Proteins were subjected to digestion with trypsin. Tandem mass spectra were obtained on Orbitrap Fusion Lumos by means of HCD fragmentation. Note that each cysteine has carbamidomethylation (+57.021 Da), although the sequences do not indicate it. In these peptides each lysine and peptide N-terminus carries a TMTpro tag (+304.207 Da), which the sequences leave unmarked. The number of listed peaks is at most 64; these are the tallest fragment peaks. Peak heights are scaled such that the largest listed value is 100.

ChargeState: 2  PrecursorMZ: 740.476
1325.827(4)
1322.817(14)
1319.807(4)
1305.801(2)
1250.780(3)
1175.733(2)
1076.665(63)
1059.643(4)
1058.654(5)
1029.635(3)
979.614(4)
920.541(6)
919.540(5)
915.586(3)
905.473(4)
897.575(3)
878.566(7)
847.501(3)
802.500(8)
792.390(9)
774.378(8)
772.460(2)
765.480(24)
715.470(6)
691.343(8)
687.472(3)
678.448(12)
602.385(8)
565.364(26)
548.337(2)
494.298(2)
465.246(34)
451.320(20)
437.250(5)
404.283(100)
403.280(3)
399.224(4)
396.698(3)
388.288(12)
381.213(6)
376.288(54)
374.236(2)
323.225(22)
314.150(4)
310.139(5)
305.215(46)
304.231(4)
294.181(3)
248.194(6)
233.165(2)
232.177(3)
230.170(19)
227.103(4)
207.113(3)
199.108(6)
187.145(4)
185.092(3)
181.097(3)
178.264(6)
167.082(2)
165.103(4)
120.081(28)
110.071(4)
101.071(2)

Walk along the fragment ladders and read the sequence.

Charge 2+ and m/z 740.476 put the neutral mass of the precursor at 1478.937 Da.

y ladder, read from the C-terminal end, beginning with water plus a proton (19.018):
y1 451.320: +432.302 = K(+304.21)
y2 565.364: +114.044 = N
y3 678.448: +113.084 = L/I
y4 765.480: +87.032 = S
y5 878.566: +113.086 = L/I
y6 979.614: +101.048 = T
y7 1076.665: +97.051 = P
Gap from the last y ion to MH+: 403.28 = V with the terminal +304.21

Beginning at a proton (1.007), read the b ions from the N-terminus:
b1 404.283: +403.276 = V with the terminal +304.21
b3 602.385: +198.102 = possibly P + T (order not shown)
b4 715.470: +113.085 = L/I
b5 802.500: +87.030 = S
b6 915.586: +113.086 = L/I
b7 1029.635: +114.049 = N
Step from the final b ion to the whole peptide (MH+ - H2O): 432.30 = K(+304.21)

VPTISINK, calculated mass 1478.932 Da, is the peptide that was matched. Note that the steps do not separate L from I.

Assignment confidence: confident, 99%
Fragment matches:
m/z 451.320: y1
m/z 565.364: y2
m/z 678.448: y3
m/z 765.480: y4
m/z 878.566: y5
m/z 979.614: y6
m/z 1076.665: y7
m/z 404.283: b1
m/z 602.385: b3
m/z 715.470: b4
m/z 802.500: b5
m/z 915.586: b6
m/z 1029.635: b7
m/z 548.337: y2-NH3
m/z 374.236: y4-H2O++
m/z 1058.654: y7-H2O
m/z 1059.643: y7-NH3
m/z 897.575: b6-H2O
m/z 376.288: a1
m/z 687.472: a4
m/z 181.097: internal-PT-H2O
m/z 199.108: internal-PT
m/z 399.224: internal-PTIS
m/z 305.215: intact tag